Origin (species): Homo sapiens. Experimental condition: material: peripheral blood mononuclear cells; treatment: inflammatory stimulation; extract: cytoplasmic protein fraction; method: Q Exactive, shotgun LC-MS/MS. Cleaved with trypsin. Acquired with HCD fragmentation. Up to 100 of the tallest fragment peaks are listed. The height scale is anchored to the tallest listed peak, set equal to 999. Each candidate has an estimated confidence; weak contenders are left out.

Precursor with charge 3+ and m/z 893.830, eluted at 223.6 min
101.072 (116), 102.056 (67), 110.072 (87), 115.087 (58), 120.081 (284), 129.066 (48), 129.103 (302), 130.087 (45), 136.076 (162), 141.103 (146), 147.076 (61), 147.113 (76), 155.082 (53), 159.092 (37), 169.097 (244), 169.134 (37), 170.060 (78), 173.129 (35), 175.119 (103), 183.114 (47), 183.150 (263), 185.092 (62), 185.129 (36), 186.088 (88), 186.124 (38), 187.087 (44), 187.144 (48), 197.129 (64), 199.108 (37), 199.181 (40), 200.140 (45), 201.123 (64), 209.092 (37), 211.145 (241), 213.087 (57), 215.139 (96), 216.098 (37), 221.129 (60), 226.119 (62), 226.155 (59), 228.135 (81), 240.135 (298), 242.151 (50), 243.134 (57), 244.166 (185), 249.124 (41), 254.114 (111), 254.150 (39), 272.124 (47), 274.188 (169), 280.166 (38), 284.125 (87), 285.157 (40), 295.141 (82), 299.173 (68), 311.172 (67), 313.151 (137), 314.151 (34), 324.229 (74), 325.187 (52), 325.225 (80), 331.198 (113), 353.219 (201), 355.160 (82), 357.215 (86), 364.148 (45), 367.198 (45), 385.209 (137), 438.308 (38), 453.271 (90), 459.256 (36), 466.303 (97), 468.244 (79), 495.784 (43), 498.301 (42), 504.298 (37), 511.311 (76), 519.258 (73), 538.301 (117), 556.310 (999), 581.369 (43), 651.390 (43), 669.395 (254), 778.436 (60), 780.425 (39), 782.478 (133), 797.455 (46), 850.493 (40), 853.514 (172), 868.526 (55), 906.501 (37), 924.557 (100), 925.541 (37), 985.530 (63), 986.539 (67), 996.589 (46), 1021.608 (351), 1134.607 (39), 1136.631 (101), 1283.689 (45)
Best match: SSPLIEKLQANLTFDPAALLPGASPK as its M+1 isotope
Reliability: 85%
Other contenders: SSPLIEKLQAN(deam)LTFDPAALLPGASPK, probability 5%
Either deamidation, or the instrument picked a heavier isotope.
Chemical formula: C122H200N30O37 | Calculated monoisotopic mass: 2677.4691 Da | Backbone bonds with an ion: 17 of 25
Fragment annotation for the leading candidate: 147.113 y1; 244.166 y2; 331.198 y3; 459.256 y5; 556.310 y6; 669.395 y7; 782.478 y8; 853.514 y9; 924.557 y10; 1021.608 y11; 511.311 y11²⁺; 1136.631 y12; 1283.689 y13; 272.124 b3; 385.209 b4; 498.301 b5; 868.526 b8; 996.589 b9; 129.103 y1-H2O; 130.087 y1-NH3; 226.155 y2-H2O; 221.129 y5-H2O²⁺; 538.301 y6-H2O; 651.390 y7-H2O; 254.114 b3-H2O; 367.198 b4-H2O; 850.493 b8-H2O; 147.076 a2; 357.215 a4; 216.098 int GAS; 226.119 int PGA; 240.135 int PAA; 284.125 int DPA; 299.173 int ANL; 313.151 int PGAS; 324.229 int PLI; 353.219 int PAAL; 355.160 int DPAA; 453.271 int PLIE; 466.303 int PAALL; 581.369 int PLIEK; 101.072 immonium Q; 102.056 immonium E; 120.081 immonium F